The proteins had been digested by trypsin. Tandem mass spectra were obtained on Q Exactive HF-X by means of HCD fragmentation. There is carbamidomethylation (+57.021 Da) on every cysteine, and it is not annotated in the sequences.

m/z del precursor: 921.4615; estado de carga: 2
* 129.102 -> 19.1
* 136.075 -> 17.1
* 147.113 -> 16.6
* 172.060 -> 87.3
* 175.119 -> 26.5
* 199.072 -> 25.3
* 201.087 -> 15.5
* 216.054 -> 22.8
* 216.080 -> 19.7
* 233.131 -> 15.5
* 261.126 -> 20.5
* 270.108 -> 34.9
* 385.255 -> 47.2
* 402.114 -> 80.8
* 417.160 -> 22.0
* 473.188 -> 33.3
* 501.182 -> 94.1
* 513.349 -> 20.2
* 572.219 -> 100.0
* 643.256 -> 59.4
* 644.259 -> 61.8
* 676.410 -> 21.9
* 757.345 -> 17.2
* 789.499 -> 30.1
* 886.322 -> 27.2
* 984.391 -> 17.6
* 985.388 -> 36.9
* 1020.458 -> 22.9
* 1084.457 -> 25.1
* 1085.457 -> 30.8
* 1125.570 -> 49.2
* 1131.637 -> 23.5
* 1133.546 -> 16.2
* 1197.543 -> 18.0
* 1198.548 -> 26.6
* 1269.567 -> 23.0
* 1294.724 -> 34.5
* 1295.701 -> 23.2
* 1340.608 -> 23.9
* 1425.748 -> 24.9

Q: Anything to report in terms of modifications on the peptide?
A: The answer is no.

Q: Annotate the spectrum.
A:
- 175.119: y1
- 385.255: y3
- 513.349: y4
- 676.410: y5
- 789.499: y6
- 1131.637: y9
- 1294.724: y10
- 1425.748: y11
- 417.160: b4
- 199.072: b2-H2O
- 270.108: b3-H2O
- 136.075: imm Y

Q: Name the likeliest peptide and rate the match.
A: DTAEMYDNILYKPLR (0.99)

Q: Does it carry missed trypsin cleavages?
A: None.

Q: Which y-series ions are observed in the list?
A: y1, y3, y4, y5, y6, y9, y10 and y11.